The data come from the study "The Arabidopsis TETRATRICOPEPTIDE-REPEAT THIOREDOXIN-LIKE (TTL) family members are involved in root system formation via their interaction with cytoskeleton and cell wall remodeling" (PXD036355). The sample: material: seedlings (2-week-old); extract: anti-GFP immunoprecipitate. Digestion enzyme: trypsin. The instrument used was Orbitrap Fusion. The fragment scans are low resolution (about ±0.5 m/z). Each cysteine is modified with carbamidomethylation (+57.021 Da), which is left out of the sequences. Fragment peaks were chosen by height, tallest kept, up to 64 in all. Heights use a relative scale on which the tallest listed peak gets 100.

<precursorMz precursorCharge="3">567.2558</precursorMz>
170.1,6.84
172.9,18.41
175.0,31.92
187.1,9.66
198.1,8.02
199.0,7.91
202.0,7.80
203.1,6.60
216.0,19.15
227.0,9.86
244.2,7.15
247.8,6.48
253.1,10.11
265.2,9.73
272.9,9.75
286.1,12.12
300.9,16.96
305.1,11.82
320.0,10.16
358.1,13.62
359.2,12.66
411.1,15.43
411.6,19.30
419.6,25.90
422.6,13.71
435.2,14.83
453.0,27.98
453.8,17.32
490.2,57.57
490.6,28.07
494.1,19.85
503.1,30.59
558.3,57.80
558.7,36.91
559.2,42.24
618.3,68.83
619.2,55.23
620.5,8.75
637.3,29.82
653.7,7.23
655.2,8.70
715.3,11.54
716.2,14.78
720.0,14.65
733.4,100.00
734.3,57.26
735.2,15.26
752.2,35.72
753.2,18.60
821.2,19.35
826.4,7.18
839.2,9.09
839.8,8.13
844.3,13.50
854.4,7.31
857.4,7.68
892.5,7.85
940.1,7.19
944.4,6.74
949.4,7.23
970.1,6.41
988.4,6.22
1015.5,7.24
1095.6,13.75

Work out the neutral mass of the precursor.
Multiplying (m/z − 1.00728) by 3 gives a neutral mass of 1698.746 Da.

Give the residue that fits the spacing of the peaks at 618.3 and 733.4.
A gap of 115.1 fits aspartate (D), residue mass 115.0.

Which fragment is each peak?
m/z 175.0: y1 +R
m/z 202.0: y3(2+) +ID
m/z 490.2: y4 +S
m/z 618.3: y6 +GA
m/z 733.4: y7 +D
m/z 453.0: b4
m/z 227.0: b4(2+)
m/z 637.3: b6 +LA
m/z 752.2: b7 +D
m/z 839.2: b8 +S
m/z 715.3: y7-H2O
m/z 716.2: y7-NH3
m/z 435.2: b4-H2O
m/z 949.4: b9-H2O
m/z 172.9: a2
m/z 734.3: y7 isotope
m/z 753.2: b7 isotope

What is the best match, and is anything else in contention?
EAHDLADSQDGASIDR (very strong)

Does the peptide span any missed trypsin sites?
No, none.